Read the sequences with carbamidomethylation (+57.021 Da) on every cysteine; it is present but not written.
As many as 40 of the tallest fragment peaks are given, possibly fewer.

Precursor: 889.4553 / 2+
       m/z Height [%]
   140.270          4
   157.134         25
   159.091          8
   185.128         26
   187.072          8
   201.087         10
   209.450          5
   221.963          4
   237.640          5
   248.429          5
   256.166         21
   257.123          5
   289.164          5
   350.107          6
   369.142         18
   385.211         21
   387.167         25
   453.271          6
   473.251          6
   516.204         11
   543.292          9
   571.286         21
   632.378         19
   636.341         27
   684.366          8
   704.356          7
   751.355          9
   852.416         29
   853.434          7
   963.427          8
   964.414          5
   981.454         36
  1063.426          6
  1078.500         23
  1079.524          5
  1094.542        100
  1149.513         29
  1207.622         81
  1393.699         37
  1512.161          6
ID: AIAEWLLETDGTSLMK
Reliability: 99%
Could also be: none
Mods: none; Chemical formula: C79H128N18O26S; Calculated monoisotopic mass: 1776.8968 Da; Share of listed intensity explained: 73%; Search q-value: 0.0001; Stretches of unproven order: A1-I2, G11-K16
Peaks accounted for: y6 636.341; y7 +D 751.355; y8 +T 852.416; y9 +E 981.454; y10 +L 1094.542; y11 +L 1207.622; y12 +W 1393.699; b2 +AI 185.128; b3 +A 256.166; b4 +E 385.211; b5 +W 571.286; b6 +L 684.366; y9-H2O 963.427; y9-NH3 964.414; a2 157.134; a5 543.292; AE internal 201.087; AEW internal 387.167; W immonium 159.091

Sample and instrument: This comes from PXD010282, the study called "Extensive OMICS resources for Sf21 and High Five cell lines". The study covers Spodoptera frugiperda and Trichoplusia ni. Conditions of this sample: strain: High Five; material: cells; extract: tryptic peptides, high pH reversed-phase prefractionated; method: MaxQuant Andromeda peak list, HCD FTMS. Proteolytic enzyme: trypsin. The peak lists were processed by MaxQuant, which moves fragments of known charge to their 1+ m/z.